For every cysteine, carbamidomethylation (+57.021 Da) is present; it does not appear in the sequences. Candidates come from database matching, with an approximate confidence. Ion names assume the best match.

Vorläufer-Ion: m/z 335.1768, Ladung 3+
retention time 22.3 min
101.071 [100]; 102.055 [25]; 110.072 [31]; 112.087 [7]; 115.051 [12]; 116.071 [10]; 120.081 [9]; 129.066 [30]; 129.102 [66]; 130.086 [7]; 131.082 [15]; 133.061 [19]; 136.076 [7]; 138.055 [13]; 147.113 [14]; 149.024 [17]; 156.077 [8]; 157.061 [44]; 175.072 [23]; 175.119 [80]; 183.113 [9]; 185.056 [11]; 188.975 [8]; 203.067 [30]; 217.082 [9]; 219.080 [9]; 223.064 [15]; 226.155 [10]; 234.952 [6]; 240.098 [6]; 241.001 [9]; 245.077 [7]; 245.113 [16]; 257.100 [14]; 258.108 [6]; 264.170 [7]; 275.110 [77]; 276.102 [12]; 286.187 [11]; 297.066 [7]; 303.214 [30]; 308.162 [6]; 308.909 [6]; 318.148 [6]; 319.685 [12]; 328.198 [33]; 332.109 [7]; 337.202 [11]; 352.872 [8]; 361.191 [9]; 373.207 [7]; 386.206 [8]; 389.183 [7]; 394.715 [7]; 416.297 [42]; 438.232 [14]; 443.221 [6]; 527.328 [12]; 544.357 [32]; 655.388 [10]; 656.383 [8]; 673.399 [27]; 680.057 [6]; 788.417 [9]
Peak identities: y1 +R 175.12; y2 +K 303.21; y3 +I 416.30; y4 +Q 544.36; y5 +E 673.40; y5^2+ 337.20; y6 +D 788.42; y6^2+ 394.72; y7^2+ +S 438.23; b2 +GA 129.07; y2-17 286.19; y4-17 527.33; y4-17^2+ 264.17; y5-18 655.39; y5-18^2+ 328.20; y6-17^2+ 386.21; a2 101.07; internal SD-28 175.07; internal SD-18 185.06; internal SD 203.07; internal DE-28 217.08; internal EQ-18 240.10; internal DE 245.08; internal EQ 258.11; internal SDE 332.11; immonium E 102.06; immonium R-17 112.09
Best candidate: GASDEQIKR, probability 99%
PTMs: none; Precursor neutral mass: 1002.509 Da; Order not fixed by the main ion series: G1-A2

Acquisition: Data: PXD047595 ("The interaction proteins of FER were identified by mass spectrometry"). Derived from Arabidopsis thaliana. The protein sample was treated with trypsin for digestion. The mass spectrometer used was Q Exactive Plus, with HCD as the fragmentation method.